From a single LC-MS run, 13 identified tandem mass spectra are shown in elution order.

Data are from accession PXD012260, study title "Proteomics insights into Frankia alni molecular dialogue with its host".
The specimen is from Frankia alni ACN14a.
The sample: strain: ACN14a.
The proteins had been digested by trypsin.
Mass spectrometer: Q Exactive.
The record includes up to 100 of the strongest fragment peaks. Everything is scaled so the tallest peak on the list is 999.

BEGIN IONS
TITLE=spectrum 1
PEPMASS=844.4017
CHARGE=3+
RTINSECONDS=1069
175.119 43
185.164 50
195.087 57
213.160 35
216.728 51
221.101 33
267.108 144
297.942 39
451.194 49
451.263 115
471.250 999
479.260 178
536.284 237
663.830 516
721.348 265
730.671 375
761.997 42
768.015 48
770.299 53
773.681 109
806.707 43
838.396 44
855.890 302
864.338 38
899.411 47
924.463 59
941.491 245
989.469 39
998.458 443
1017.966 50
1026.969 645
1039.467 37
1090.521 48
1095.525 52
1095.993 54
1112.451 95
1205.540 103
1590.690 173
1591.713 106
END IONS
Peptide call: IVEHGPTSPGDN(+0.98)GAAADPNREQAAR
Posterior probability: 0.90
Lower-ranked matches: -
Elemental formula: C103H163N35O40 | Theoretical neutral mass: 2530.1797 Da | Precursor error: +1.4 ppm | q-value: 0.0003
Assignments: 175.119: y1, 185.164: a2, 195.087: HG internal, 213.160: b2, 267.108: EH internal, 451.263: a4, 471.250: y8^2, 479.260: b4, 536.284: b5, 663.830: y13^2, 721.348: y14^2, 730.671: y22^3, 773.681: y23^3, 806.707: y24^3, 838.396: prec-18^3, 855.890: y17^2, 899.411: y18^2, 924.463: y8-17, 941.491: y8, 998.458: y20^2, 1017.966: y21-18^2, 1026.969: y21^2, 1090.521: b11, 1205.540: b12, 1590.690: b17

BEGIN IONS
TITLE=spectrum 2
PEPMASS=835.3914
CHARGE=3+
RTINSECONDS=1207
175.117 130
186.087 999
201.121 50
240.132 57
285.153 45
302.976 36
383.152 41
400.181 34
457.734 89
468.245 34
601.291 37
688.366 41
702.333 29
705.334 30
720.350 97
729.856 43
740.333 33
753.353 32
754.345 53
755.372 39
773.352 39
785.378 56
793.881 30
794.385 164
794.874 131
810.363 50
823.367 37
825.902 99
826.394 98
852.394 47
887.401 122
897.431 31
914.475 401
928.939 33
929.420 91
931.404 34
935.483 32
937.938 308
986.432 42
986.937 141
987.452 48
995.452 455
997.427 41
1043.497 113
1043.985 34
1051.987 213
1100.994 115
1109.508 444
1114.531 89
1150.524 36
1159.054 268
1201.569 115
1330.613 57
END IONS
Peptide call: GQVDLDTADEKESAEPEREQQK as its M+2 isotope
Posterior probability: 0.99
Lower-ranked matches: -
Elemental formula: C101H164N30O44 | Theoretical neutral mass: 2501.1518 Da | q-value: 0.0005
Assignments: 186.087: b2, 285.153: b3, 383.152: b4-17, 400.181: b4, 457.734: y7^2, 601.291: y10^2, 688.366: y5, 729.856: y12^2, 785.378: y13-18^2, 794.385: y13^2, 887.401: y15^2, 897.431: y7-17, 914.475: y7, 928.939: y16-18^2, 929.420: y16-17^2, 937.938: y16^2, 986.432: y17-18^2, 986.937: y17-17^2, 995.452: y17^2, 1043.497: y8, 1051.987: y18^2, 1100.994: y19-17^2, 1109.508: y19^2, 1114.531: y9, 1150.524: y20-17^2, 1159.054: y20^2, 1201.569: y10, 1330.613: y11

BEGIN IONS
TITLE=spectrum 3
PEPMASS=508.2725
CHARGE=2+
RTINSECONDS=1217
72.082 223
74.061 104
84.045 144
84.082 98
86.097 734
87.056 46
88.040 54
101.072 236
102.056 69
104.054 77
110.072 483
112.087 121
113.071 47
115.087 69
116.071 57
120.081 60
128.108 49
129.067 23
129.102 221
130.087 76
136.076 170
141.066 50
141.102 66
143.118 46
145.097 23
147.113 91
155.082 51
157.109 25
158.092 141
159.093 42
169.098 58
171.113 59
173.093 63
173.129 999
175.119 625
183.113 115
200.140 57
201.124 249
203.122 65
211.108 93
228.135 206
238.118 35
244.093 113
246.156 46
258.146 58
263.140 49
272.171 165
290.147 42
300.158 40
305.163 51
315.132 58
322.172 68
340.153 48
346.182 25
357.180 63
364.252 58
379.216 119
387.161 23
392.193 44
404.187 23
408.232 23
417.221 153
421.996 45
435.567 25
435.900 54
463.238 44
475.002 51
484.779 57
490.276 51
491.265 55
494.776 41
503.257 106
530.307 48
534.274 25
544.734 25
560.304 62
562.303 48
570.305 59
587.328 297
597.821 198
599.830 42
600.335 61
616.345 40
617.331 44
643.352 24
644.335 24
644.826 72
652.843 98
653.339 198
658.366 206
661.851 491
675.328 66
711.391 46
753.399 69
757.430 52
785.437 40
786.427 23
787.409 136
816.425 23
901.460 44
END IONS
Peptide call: LNEAGIANGR as its M+1 isotope
Posterior probability: 0.99
Lower-ranked matches: -
Elemental formula: C41H71N15O15 | Theoretical neutral mass: 1013.5254 Da | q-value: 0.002
Assignments: 84.045: E-18 immonium, 86.097: L/I immonium, 87.056: N immonium, 102.056: E immonium, 112.087: R-17 immonium, 157.109: y1-18, 158.092: y1-17, 159.093: y1-17 M+1, 175.119: y1, 200.140: a2, 211.108: b2-17, 228.135: b2, 315.132: NEA internal, 340.153: b3-17, 346.182: y3, 357.180: b3, 417.221: y4, 530.307: y5, 570.305: y6-17, 587.328: y6, 658.366: y7, 787.409: y8, 901.460: y9

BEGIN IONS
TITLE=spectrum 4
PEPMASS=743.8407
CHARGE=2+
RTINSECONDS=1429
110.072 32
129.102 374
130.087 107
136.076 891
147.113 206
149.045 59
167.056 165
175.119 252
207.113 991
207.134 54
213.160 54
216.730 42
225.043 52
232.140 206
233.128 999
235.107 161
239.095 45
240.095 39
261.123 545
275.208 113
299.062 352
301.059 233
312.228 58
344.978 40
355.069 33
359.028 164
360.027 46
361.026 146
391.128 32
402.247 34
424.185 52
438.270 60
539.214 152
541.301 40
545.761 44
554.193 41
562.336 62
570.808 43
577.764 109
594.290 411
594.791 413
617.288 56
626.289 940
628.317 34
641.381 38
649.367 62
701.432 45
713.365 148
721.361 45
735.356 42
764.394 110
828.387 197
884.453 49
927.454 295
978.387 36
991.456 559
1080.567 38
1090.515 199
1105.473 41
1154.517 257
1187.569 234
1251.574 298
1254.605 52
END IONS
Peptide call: AYPYYDM(+15.99)QYKK as its M+1 isotope
Posterior probability: 0.99
Lower-ranked matches: -
Elemental formula: C70H96N14O20S | Theoretical neutral mass: 1484.6646 Da | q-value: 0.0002
Assignments: 129.102: y1-18, 130.087: y1-17, 136.076: Y immonium, 147.113: y1, 207.113: a2, 233.128: YP-28 internal, 235.107: b2, 261.123: YP internal, 275.208: y2, 391.128: DM(+15.99)Q internal, 424.185: YPY internal, 438.270: y3, 539.214: PYYD internal, 545.761: y8-64^2, 554.193: YDM(+15.99)Q internal, 577.764: y8^2, 594.290: y9-64^2, 594.791: y9-64^2 M+1, 617.288: y9-18^2, 626.289: y9^2, 649.367: y5-64, 713.365: y5, 764.394: y6-64, 828.387: y6, 927.454: y7-64, 991.456: y7, 1090.515: y8-64, 1154.517: y8, 1187.569: y9-64, 1251.574: y9

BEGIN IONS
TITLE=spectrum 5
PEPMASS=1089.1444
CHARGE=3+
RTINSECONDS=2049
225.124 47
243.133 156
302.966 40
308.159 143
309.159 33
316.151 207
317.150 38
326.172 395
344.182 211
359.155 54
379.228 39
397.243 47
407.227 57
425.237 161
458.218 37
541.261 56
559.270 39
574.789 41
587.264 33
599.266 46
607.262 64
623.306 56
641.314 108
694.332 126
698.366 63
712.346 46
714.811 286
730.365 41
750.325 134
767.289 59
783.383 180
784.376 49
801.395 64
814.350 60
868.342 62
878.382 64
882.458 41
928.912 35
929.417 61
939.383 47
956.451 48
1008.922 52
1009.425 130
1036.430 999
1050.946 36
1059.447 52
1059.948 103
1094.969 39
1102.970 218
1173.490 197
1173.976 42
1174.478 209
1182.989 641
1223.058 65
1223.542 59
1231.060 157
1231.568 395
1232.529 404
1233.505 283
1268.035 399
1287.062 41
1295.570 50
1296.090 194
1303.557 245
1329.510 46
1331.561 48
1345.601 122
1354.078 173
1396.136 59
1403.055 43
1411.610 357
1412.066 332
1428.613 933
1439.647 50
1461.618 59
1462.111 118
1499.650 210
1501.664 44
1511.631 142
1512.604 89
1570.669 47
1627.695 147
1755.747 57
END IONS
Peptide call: EITVDTAAVC(+57.02)STC(+57.02)TGAGAAPGTHPATC(+57.02)GTC(+57.02)GGR as its M+1 isotope
Posterior probability: 0.99
Lower-ranked matches: -
Elemental formula: C128H210N42O50S4 | Theoretical neutral mass: 3263.4064 Da | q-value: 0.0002
Assignments: 225.124: b2-18, 243.133: b2, 316.151: TVD internal, 326.172: b3-18, 344.182: b3, 359.155: DTAA internal, 425.237: b4-18, 607.262: y6, 641.314: b6-18, 712.346: b7-18, 714.811: y14^2, 730.365: b7, 750.325: y15^2, 767.289: y7, 783.383: b8-18, 801.395: b8, 814.350: y17^2, 868.342: y8, 878.382: y19^2, 882.458: b9-18, 928.912: y20^2, 929.417: y20^2 M+1, 939.383: y9, 1008.922: y21^2, 1009.425: y21^2 M+1, 1036.430: y10, 1050.946: y22-17^2, 1059.447: y22^2, 1059.948: y22^2 M+1, 1102.970: y23^2, 1173.490: y11, 1173.976: y24-18^2, 1174.478: y24-17^2, 1182.989: y24^2, 1232.529: y25^2, 1268.035: y26^2, 1303.557: y27^2, 1331.561: y13, 1354.078: y28^2, 1403.055: y29-17^2, 1411.610: y29^2, 1428.613: y14, 1499.650: y15, 1511.631: y31^2, 1570.669: y16, 1627.695: y17, 1755.747: y19

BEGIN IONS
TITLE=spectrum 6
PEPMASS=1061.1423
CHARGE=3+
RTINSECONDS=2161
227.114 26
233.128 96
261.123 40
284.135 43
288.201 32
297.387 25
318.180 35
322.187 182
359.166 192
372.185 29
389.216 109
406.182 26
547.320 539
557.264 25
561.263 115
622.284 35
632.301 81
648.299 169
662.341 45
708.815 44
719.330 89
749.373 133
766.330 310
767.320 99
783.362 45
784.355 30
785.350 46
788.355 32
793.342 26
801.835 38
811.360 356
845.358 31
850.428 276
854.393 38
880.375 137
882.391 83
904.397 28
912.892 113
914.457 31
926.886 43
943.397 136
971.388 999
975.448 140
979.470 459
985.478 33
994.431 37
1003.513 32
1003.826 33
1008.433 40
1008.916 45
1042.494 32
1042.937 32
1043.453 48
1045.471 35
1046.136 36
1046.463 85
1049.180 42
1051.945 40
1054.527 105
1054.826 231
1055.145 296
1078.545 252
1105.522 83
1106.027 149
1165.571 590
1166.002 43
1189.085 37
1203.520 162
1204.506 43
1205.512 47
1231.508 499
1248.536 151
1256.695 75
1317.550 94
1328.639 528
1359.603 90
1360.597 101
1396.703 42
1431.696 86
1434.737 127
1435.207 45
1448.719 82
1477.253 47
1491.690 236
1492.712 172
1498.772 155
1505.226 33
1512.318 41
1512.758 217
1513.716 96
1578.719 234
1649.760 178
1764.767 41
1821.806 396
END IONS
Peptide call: RSDTTSYC(+57.02)PYKGDASYYSVETSDGTTLR as its M+1 isotope
Posterior probability: 0.99
Lower-ranked matches: -
Elemental formula: C134H202N36O52S | Theoretical neutral mass: 3179.3990 Da | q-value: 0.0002
Assignments: 227.114: b2-17, 233.128: PY-28 internal, 261.123: PY internal, 288.201: y2, 359.166: b3, 372.185: KGDA internal, 389.216: PYK internal, 406.182: b7^2, 547.320: y5, 561.263: b5, 632.301: PYKGDA internal, 648.299: b6, 662.341: y6, 708.815: b12^2, 749.373: y7, 766.330: b13^2, 783.362: a7, 793.342: b7-18, 801.835: b14^2, 811.360: b7, 845.358: b15^2, 850.428: y8, 926.886: b16^2, 943.397: a8, 971.388: b8, 975.448: y18^2, 979.470: y9, 1008.433: b17^2, 1042.937: b18-18^2, 1051.945: b18^2, 1055.145: prec-17^3, 1078.545: y10, 1105.522: y20^2, 1106.027: y20^2 M+1, 1165.571: y11, 1166.002: b20^2, 1231.508: b10, 1317.550: b23^2, 1328.639: y12, 1359.603: b11, 1360.597: b11 M+1, 1491.690: y13, 1578.719: y14, 1649.760: y15, 1764.767: y16, 1821.806: y17

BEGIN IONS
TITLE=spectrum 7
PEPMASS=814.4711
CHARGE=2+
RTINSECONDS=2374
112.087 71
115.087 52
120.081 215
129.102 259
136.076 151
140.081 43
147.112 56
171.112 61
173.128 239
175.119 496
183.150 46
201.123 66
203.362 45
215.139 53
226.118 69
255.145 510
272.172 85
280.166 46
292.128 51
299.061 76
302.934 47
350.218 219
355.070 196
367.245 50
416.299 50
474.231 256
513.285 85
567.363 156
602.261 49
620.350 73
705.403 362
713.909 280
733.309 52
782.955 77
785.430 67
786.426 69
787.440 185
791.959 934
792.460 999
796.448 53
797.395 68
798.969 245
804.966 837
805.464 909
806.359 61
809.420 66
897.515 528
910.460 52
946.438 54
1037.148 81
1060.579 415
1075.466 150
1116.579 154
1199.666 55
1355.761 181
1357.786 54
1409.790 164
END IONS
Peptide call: VTPLRYPVLTAGSPR as its M+1 isotope
Posterior probability: 0.85
Lower-ranked matches: -
Elemental formula: C74H123N21O20 | Theoretical neutral mass: 1625.9253 Da | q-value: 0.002
Assignments: 112.087: R-17 immonium, 136.076: Y immonium, 173.128: a2, 175.119: y1, 201.123: b2, 215.139: LT internal, 255.145: y2-17, 272.172: y2, 280.166: b3-18, 367.245: PLR internal, 567.363: b5, 705.403: y13-17^2, 713.909: y13^2, 804.966: prec-18^2, 805.464: prec-17^2, 897.515: y9, 1060.579: y10, 1355.761: b13, 1409.790: y13-17

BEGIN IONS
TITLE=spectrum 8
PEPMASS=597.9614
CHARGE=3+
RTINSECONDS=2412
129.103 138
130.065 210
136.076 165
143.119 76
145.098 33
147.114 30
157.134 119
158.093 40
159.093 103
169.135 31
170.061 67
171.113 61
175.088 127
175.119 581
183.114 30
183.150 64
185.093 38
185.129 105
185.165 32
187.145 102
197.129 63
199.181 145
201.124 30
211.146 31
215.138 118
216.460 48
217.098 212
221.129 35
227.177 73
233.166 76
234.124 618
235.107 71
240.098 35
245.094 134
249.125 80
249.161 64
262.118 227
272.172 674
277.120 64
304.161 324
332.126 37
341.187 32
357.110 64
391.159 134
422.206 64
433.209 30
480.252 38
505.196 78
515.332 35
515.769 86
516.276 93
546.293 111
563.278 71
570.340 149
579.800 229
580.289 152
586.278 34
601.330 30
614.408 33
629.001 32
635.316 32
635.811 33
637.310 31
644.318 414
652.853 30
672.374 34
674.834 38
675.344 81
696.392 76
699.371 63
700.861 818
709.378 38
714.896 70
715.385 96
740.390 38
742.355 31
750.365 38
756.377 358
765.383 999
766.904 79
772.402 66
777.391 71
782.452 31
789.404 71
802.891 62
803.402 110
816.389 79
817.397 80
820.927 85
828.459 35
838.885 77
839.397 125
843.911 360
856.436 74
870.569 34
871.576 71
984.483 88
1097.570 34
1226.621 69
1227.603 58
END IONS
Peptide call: NFEIEQARQELEER as its M+1 isotope
Posterior probability: 0.99
Lower-ranked matches: -
Elemental formula: C75H119N23O28 | Theoretical neutral mass: 1789.8595 Da | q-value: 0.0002
Assignments: 158.093: y1-17, 175.119: y1, 234.124: a2, 245.094: b2-17, 249.125: FE-28 internal, 262.118: b2, 277.120: FE internal, 304.161: y2, 391.159: b3, 433.209: y3, 480.252: y7^2, 515.769: y8^2, 546.293: y4, 579.800: y9^2, 635.316: y10-18^2, 635.811: y10-17^2, 644.318: y10^2, 675.344: y5, 700.861: y11^2, 756.377: y12-18^2, 765.383: y12^2, 803.402: y6

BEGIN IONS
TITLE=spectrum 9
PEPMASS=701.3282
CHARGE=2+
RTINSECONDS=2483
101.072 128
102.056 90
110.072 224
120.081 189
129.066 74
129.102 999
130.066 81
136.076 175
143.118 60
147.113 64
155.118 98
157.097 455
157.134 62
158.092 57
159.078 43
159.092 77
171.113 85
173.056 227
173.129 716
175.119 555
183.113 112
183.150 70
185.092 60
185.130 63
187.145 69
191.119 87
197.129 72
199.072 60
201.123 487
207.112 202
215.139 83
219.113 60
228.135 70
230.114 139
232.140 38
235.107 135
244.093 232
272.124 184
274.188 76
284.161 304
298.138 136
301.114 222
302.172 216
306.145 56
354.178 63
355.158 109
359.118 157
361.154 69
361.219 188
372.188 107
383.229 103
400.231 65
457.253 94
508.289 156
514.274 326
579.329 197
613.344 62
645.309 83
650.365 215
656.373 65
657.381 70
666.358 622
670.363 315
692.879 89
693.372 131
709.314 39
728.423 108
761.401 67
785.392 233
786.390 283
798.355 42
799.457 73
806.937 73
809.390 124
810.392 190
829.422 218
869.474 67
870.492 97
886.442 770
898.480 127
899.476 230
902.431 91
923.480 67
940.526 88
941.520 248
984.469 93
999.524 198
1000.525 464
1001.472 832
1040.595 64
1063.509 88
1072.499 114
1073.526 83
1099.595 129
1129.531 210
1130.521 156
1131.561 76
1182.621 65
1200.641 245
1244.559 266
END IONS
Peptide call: GVDGADGYSAFSVR as its M+1 isotope
Posterior probability: 0.99
Lower-ranked matches: -
Elemental formula: C60H89N17O22 | Theoretical neutral mass: 1399.6368 Da | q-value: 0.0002
Assignments: 120.081: F immonium, 129.102: a2, 136.076: Y immonium, 157.097: b2, 158.092: y1-17, 175.119: y1, 244.093: DGA internal, 272.124: b3, 274.188: y2, 301.114: GADG internal, 306.145: SAF internal, 359.118: DGAD internal, 361.219: y3, 508.289: y4, 579.329: y5, 666.358: y6, 829.422: y7, 886.442: y8, 1001.472: y9, 1072.499: y10, 1129.531: y11, 1244.559: y12

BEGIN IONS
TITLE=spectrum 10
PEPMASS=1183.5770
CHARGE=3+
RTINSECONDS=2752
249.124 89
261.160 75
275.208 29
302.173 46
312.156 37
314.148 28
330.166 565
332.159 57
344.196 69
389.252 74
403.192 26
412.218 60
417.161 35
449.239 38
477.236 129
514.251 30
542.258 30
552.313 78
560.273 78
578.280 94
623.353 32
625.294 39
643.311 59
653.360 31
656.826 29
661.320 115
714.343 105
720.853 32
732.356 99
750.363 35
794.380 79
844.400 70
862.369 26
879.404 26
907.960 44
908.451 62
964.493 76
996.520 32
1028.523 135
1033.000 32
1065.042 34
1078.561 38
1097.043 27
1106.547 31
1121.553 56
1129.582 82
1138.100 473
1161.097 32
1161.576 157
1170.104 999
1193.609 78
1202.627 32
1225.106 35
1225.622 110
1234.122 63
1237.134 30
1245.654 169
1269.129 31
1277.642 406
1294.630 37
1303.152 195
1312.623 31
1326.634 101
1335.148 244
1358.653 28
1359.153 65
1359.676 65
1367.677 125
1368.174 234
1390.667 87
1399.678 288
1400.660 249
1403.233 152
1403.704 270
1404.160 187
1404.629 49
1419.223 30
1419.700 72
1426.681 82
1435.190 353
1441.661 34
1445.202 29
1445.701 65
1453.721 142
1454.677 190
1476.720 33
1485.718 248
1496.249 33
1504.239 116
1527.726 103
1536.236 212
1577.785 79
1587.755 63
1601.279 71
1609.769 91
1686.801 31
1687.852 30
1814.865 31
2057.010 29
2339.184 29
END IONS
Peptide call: SEIFTTAEDSQPSVQIQVFQGEREM(+15.99)AAYNKK as its M+1 isotope
Posterior probability: 0.99
Lower-ranked matches: -
Elemental formula: C153H239N41O54S | Theoretical neutral mass: 3546.6937 Da | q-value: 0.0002
Assignments: 249.124: FT internal, 261.160: IF internal, 275.208: y2, 302.173: a3, 312.156: b3-18, 330.166: b3, 389.252: y3, 412.218: QPSV internal, 417.161: TAED internal, 449.239: a4, 477.236: b4, 552.313: y4, 560.273: b5-18, 578.280: b5, 623.353: y5, 653.360: PSVQIQ internal, 656.826: y11^2, 661.320: b6-18, 720.853: y12^2, 732.356: b7-18, 750.363: b7, 794.380: y13^2, 879.404: b8, 907.960: y15^2, 964.493: y16^2, 996.520: y17-64^2, 1028.523: y17^2, 1121.553: y19^2, 1138.100: y20-64^2, 1161.097: y20-18^2, 1161.576: y20-17^2, 1170.104: y20^2, 1225.106: y21-18^2, 1225.622: y21-17^2, 1234.122: y21^2, 1269.129: y22-17^2, 1277.642: y22^2, 1294.630: y11-18, 1303.152: y23-64^2, 1312.623: y11, 1326.634: y23-17^2, 1335.148: y23^2, 1367.677: y24-64^2, 1368.174: y24-64^2 M+1, 1390.667: y24-18^2, 1399.678: y24^2, 1426.681: y25-17^2, 1435.190: y25^2, 1453.721: y26-64^2, 1454.677: b26-17^2, 1476.720: y26-18^2, 1485.718: y26^2, 1504.239: y27-64^2, 1527.726: y27-17^2, 1536.236: y27^2, 1577.785: y28-64^2, 1587.755: y13, 1601.279: y28-17^2, 1609.769: y28^2, 1686.801: y14, 1814.865: y15, 2339.184: y20

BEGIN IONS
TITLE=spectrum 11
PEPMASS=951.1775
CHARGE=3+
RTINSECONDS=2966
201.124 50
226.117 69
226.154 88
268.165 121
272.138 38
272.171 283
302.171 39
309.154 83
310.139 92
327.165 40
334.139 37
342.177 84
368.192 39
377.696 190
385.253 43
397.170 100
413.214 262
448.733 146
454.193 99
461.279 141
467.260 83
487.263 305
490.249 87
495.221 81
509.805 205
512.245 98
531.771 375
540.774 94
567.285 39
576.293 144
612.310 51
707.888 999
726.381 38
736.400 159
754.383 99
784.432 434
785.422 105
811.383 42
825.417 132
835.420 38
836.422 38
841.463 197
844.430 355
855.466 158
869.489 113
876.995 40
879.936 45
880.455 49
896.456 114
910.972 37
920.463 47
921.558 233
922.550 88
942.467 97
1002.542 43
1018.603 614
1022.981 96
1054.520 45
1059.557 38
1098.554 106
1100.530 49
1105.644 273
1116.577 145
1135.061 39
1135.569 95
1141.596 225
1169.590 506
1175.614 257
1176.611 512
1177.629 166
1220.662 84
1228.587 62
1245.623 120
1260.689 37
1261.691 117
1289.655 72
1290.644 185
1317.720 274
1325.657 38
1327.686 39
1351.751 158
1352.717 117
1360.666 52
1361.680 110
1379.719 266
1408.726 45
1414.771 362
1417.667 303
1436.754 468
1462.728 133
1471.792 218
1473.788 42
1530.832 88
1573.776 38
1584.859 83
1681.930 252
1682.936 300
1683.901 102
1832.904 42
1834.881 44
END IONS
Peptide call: RDPATAAAAATTAPIGPPDSPPPTGIALPR as its M+1 isotope
Posterior probability: 0.99
Lower-ranked matches: -
Elemental formula: C125H204N36O40 | Theoretical neutral mass: 2849.5036 Da | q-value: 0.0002
Assignments: 268.165: PIG internal, 272.138: b2, 272.171: y2, 310.139: PPD internal, 342.177: b7^2, 377.696: b8^2, 385.253: y3, 397.170: PPDS internal, 413.214: b9^2, 448.733: b10^2, 461.279: y9^2, 490.249: b11-18^2, 509.805: y10^2, 540.774: b12-18^2, 576.293: b13-18^2, 612.310: b6, 707.888: y14^2, 736.400: y15^2, 754.383: b8, 784.432: y16-17^2, 825.417: b9, 841.463: y17^2, 876.995: y18^2, 896.456: b10, 921.558: y9, 1018.603: y10, 1098.554: b12, 1105.644: y11, 1141.596: a13, 1169.590: b13, 1220.662: y12, 1317.720: y13, 1379.719: b15, 1414.771: y14, 1436.754: b16, 1471.792: y15, 1584.859: y16, 1681.930: y17, 1682.936: y17 M+1, 1832.904: b20

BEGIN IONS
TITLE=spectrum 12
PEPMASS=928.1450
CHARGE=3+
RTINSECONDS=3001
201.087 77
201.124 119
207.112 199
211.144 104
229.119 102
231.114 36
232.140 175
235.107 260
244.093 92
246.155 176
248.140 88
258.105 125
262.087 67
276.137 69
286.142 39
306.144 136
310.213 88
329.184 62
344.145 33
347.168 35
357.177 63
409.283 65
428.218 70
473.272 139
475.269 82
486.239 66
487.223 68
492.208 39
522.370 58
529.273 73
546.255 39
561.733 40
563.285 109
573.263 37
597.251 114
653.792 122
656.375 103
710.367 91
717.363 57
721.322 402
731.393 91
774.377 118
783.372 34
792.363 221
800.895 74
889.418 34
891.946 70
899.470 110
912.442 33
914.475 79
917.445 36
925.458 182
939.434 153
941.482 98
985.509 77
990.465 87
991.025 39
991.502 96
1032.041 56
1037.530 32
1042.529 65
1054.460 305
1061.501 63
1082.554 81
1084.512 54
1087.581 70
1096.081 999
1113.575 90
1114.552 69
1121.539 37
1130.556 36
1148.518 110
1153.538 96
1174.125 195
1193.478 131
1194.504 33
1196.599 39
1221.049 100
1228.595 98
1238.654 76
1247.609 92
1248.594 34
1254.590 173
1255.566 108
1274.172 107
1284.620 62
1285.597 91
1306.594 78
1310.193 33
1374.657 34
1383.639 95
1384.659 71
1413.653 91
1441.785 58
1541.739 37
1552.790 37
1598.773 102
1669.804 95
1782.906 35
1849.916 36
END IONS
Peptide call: YAAEGVPLVVLAGKEYGSGSSRDWAAK as its M+1 isotope
Posterior probability: 0.99
Lower-ranked matches: -
Elemental formula: C125H193N33O39 | Theoretical neutral mass: 2780.4133 Da | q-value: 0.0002
Assignments: 201.124: y2-17, 207.112: a2, 235.107: b2, 286.142: EGV internal, 306.144: b3, 310.213: VPL internal, 357.177: AEGV internal, 409.283: VPLV internal, 475.269: y4, 492.208: b5, 522.370: PLVVL internal, 573.263: b6-18, 891.946: y17^2, 941.482: y18^2, 991.025: y19^2, 1087.581: b22-18^2, 1096.081: y21^2, 1121.539: y11, 1174.125: y23^2, 1238.654: y24^2, 1274.172: y25^2, 1284.620: y12, 1413.653: y13, 1541.739: y14, 1598.773: y15, 1669.804: y16, 1782.906: y17

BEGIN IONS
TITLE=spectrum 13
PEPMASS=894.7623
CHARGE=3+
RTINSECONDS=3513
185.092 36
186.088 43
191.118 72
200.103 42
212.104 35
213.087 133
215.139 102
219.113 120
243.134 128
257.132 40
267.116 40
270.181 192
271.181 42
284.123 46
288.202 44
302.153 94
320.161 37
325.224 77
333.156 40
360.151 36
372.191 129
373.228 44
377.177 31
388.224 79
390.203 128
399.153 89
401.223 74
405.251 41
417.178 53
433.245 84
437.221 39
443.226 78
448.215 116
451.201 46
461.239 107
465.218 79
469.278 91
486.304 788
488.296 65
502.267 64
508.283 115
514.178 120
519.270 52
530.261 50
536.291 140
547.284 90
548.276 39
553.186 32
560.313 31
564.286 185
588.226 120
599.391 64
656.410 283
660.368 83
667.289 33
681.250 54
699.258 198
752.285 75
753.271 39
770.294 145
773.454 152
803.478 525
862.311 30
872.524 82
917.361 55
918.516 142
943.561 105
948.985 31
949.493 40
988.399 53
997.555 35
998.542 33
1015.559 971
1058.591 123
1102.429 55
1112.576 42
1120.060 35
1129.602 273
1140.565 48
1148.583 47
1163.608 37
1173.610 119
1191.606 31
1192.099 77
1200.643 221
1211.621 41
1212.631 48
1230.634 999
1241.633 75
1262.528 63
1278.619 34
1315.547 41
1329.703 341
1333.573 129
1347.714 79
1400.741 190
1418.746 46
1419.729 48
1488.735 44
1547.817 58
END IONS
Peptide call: VGLMYPADDDGQAFANPDFGIPTIR as its M+2 isotope
Posterior probability: 0.99
Lower-ranked matches: -
Elemental formula: C120H178N30O38S | Theoretical neutral mass: 2679.2639 Da | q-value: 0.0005
Assignments: 185.092: PD-28 internal, 186.088: GQ internal, 191.118: AF-28 internal, 200.103: QA internal, 212.104: NP internal, 213.087: PD internal, 215.139: TI internal, 219.113: AF internal, 270.181: b3, 284.123: PAD internal, 288.202: y2, 302.153: GLM internal, 333.156: FAN internal, 373.228: a4, 399.153: PADD internal, 401.223: b4, 417.178: PDFG internal, 465.218: GLMY internal, 469.278: y4-17, 486.304: y4, 508.283: y9^2, 514.178: PADDD internal, 530.261: PDFGI internal, 536.291: a5, 564.286: b5, 599.391: y5, 656.410: y6, 803.478: y7, 997.555: y9-18, 1015.559: y9, 1112.576: y10-17, 1129.602: y10, 1200.643: y11, 1262.528: b12, 1329.703: y12-18, 1333.573: b13, 1347.714: y12, 1400.741: y13-18, 1418.746: y13